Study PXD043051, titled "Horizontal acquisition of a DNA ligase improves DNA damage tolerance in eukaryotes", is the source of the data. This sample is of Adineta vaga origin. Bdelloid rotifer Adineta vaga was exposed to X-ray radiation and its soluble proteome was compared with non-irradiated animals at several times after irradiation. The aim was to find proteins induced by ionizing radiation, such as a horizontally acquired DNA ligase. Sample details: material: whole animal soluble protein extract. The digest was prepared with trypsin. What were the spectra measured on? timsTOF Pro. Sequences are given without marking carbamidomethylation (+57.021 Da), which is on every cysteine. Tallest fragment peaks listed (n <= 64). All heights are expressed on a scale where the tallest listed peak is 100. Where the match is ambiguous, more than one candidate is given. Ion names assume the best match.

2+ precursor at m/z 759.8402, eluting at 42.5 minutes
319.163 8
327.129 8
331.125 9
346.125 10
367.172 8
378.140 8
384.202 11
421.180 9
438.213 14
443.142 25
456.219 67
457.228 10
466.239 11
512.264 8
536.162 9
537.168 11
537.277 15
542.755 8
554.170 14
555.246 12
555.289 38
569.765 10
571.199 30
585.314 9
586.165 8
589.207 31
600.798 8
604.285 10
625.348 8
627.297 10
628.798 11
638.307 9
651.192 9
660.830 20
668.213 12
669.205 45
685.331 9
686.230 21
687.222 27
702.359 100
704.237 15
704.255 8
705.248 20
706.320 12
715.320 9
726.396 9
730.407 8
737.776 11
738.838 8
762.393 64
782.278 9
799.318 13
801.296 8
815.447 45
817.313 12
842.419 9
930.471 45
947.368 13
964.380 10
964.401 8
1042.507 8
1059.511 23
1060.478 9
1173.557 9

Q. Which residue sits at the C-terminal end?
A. The residue is alanine (A).

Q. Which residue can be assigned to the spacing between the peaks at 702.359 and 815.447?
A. The spacing comes out at 113.088. That corresponds to leucine or isoleucine (L/I), residue mass 113.084.

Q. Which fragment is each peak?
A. 319.163 [y3]; 456.219 [y4]; 555.289 [y5]; 702.359 [y6]; 815.447 [y7]; 930.471 [y8]; 1059.511 [y9]; 1173.557 [y10]; 346.125 [b3]; 589.207 [b5]; 704.237 [b6]; 817.313 [b7]; 964.380 [b8]; 715.320 [b12(2+)]; 438.213 [y4-H2O]; 537.277 [y5-H2O]; 685.331 [y6-NH3]; 457.228 [y8-NH3(2+)]; 628.798 [y11-H2O(2+)]; 443.142 [b4-NH3]; 571.199 [b5-H2O]; 686.230 [b6-H2O]; 687.222 [b6-NH3]; 799.318 [b7-H2O]; 947.368 [b8-NH3]; 706.320 [b12-H2O(2+)]; 331.125 [internal DTN]; 367.172 [internal HQT]; 384.202 [internal FVH]; 466.239 [internal VHQT]; 512.264 [internal FVHQ]

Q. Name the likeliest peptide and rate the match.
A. {"EDTNEDIFVHQTA": 0.99}

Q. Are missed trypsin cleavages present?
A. No missed cleavages.